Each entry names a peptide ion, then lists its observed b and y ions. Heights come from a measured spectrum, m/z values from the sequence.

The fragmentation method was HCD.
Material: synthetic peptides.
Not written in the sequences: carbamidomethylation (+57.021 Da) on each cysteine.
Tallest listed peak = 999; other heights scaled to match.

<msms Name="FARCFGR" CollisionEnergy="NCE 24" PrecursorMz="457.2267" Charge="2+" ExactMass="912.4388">
<mz>175.119 219.113 232.140 348.174 375.214 379.209 383.693 535.245 539.240 682.313 739.334</mz>
<int>899 440 210 150 370 150 170 90 859 330 999</int>
<ann>"y1" "b2" "y2" "y5++" "b3" "y3" "y6++" "b4" "y4" "b5" "b6"</ann>
</msms>

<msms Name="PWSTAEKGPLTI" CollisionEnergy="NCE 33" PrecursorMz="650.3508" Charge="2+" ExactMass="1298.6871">
<mz>132.102 233.150 284.139 371.171 429.211 443.286 472.219 500.308 534.280 543.256 584.803 628.403 672.299 757.445 800.394 828.483 857.415 929.530 954.468 1016.562 1067.552 1168.600 1202.642</mz>
<int>97 353 999 219 24 110 37 134 24 49 49 341 85 183 61 183 85 244 24 840 97 24 256</int>
<ann>"y1" "y2" "b2" "b3" "b8++" "y4" "b4" "y5" "b10++" "b5" "b11++" "y6" "b6" "y7" "b7" "y8" "b8" "y9" "b9" "y10" "b10" "b11" "y11"</ann>
</msms>

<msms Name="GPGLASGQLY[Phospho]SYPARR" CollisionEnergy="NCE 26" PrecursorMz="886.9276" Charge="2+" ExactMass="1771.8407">
<mz>175.119 212.103 325.187 396.224 483.256 499.310 645.803 662.373 668.336 689.319 724.838 749.405 781.380 809.891 858.417 992.435 1024.450 1105.519 1111.482 1233.578 1274.545 1290.599 1377.631 1448.668</mz>
<int>80 40 30 60 30 110 30 50 20 130 130 70 120 999 90 90 40 80 10 30 50 90 110 80</int>
<ann>"y1" "b3" "b4" "b5" "b6" "y4" "y10++" "y5" "b8" "y11++" "y12++" "y6" "y13++" "y14++" "y15++" "y7" "b10" "y8" "b11" "y9" "b12" "y10" "y11" "y12"</ann>
</msms>

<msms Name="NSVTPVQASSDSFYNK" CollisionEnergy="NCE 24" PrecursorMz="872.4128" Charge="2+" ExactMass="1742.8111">
<mz>202.082 261.156 301.151 402.198 424.219 499.251 571.287 598.320 658.320 671.817 722.341 726.378 771.875 773.346 797.415 860.378 947.411 1018.448 1146.506 1245.575 1342.627 1443.675 1542.743</mz>
<int>120 40 280 390 40 10 10 20 50 400 280 20 20 10 20 40 120 160 130 30 999 320 30</int>
<ann>"b2" "y2" "b3" "b4" "y3" "b5" "y4" "b6" "y5" "y12++" "y13++" "b7" "y14++" "y6" "b8" "y7" "y8" "y9" "y10" "y11" "y12" "y13" "y14"</ann>
</msms>

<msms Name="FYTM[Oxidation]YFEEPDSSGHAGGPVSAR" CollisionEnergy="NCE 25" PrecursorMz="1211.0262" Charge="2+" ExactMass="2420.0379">
<mz>175.119 333.188 586.331 643.352 714.389 722.285 851.448 869.354 998.396 1005.437 1055.960 1082.534 1127.439 1294.613 1423.656 1552.699 1699.767 1778.700 1862.830</mz>
<int>230 77 77 154 154 154 77 77 154 154 384 307 307 999 230 154 77 77 77</int>
<ann>"y1" "y3" "y6" "y7" "y8" "b5" "y9" "b6" "b7" "y19++" "y20++" "y12" "b8" "y14" "y15" "y16" "y17" "b15" "y18"</ann>
</msms>

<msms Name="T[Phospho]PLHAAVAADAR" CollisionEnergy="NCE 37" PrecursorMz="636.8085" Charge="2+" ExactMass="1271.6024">
<mz>175.119 246.156 361.183 392.158 432.220 441.233 503.257 546.301 602.326 673.363 744.400 881.459 994.543 1091.596</mz>
<int>100 999 20 10 70 320 120 20 130 430 559 709 60 20</int>
<ann>"y1" "y2" "y3" "b3" "y4" "y9++" "y5" "y11++" "y6" "y7" "y8" "y9" "y10" "y11"</ann>
</msms>